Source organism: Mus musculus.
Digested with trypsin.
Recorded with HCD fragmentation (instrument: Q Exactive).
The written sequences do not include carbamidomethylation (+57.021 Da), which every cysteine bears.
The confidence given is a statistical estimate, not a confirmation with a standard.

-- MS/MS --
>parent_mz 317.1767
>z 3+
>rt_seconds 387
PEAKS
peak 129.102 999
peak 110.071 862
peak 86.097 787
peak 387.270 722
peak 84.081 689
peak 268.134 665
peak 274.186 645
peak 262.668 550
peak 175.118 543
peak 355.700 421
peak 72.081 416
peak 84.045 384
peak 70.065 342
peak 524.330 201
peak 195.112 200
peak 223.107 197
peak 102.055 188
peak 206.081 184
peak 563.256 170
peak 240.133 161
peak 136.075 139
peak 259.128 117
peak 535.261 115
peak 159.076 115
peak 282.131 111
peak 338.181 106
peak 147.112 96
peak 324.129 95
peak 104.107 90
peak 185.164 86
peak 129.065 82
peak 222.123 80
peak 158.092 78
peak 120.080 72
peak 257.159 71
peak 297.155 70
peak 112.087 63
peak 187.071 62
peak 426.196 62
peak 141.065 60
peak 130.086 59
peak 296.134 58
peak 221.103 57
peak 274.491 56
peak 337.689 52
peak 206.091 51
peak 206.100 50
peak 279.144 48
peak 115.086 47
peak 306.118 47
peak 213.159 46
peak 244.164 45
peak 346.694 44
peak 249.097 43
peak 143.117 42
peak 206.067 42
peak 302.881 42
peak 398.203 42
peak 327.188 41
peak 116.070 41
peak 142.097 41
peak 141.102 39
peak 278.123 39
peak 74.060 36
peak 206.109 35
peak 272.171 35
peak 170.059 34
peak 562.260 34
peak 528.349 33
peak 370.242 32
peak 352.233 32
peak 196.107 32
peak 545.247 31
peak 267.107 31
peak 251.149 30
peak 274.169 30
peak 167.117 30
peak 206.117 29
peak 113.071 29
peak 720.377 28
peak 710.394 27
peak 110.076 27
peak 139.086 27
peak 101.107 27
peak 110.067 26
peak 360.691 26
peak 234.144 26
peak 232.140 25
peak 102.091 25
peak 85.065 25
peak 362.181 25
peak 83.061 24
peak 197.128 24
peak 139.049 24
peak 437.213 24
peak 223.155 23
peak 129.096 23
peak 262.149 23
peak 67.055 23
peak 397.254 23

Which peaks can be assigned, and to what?
y(1) = 175.118; y(2) = 274.186; y(3) = 387.270; y(4) = 524.330; y(4)++ = 262.668; y(5)++ = 327.188; y(6) = 710.394; y(6)++ = 355.700; b(2) = 240.133; b(3) = 297.155; b(4) = 426.196; b(5) = 563.256; b(5)++ = 282.131; y(1)-NH3 = 158.092; y(2)-NH3 = 257.159; y(3)-NH3 = 370.242; y(6)-H2O++ = 346.694; b(2)-H2O = 222.123; b(2)-NH3 = 223.107; b(3)-H2O = 279.144; b(5)-H2O = 545.247; a(1) = 84.045; a(4) = 398.203; a(5) = 535.261; internal-GE-CO = 159.076; internal-LV-CO = 185.164; internal-GE = 187.071; internal-LV = 213.159; internal-HL-CO = 223.155; internal-EH-H2O = 249.097; internal-HL = 251.149; internal-EH = 267.107; internal-GEH-H2O = 306.118; internal-GEH = 324.129; internal-GEHL = 437.213; imm(V) = 72.081; imm(K-NH3) = 84.081; imm(L/I) = 86.097; imm(K) = 101.107; imm(E) = 102.055; imm(H) = 110.071; imm(R-NH3) = 112.087

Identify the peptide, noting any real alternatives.
[-17.0265]-QKGEHLVR (confidence 0.99)

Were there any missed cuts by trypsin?
1: after K2.

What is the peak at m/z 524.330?
The peak at m/z 524.330 comes from y(4), that is, the last 4 residues (HLVR), charge 1+.

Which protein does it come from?
Supervillin (Svil, Q8K4L3), residues 1753 to 1760.

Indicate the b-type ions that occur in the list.
b2, b3, b4 and b5.